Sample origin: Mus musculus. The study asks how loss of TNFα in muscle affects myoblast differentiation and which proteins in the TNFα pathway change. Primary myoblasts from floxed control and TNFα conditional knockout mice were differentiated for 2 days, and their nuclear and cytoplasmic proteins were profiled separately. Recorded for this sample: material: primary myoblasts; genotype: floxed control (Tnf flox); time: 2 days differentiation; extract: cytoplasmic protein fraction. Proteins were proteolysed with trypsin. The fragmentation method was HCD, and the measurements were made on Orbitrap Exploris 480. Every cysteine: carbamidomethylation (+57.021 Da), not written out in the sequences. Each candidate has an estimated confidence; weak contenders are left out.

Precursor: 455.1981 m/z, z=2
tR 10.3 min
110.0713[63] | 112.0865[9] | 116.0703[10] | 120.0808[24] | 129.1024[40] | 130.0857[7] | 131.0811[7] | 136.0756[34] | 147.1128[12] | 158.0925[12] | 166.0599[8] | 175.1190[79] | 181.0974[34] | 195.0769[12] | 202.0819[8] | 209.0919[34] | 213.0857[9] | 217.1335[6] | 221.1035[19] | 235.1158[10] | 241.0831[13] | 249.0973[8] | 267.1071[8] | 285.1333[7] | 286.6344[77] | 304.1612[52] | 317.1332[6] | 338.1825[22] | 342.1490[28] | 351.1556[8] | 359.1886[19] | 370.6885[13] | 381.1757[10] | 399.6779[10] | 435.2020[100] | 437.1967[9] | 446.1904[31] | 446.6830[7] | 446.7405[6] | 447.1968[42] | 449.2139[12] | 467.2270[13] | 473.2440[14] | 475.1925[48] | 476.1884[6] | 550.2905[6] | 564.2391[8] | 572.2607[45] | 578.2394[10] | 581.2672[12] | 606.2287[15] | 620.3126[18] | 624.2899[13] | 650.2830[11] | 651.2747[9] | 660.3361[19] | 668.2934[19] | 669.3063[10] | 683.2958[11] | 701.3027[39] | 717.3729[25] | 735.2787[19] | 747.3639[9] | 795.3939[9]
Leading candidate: [-17.0265]-QPEHMER (prob. 0.99)
Modifications: cyclisation to pyroglutamate on the N-terminus
Formula: C37H56N12O13S
Backbone bonds with an ion: 6 of 6
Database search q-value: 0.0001
Precursor neutral mass: 908.382 Da
Labelled peaks:
y3 435.2020
y1 175.1190
y4(2+) 286.6344
imm. H 110.0713
y2 304.1612
b4 475.1925
y4 572.2607
a4 447.1968
y5 701.3027
b2 209.0919
a2 181.0974
prec-H2O(2+) 446.1904
y5-H2O(2+) 342.1490
b6 735.2787
b5 606.2287
y1-NH3 158.0925
y5-H2O 683.2958
y6(2+) 399.6779
a5 578.2394
imm. R-NH3 112.0865
int(EH-H2O) 249.0973
y5(2+) 351.1556
int(EH) 267.1071
prec-NH3(2+) 446.6830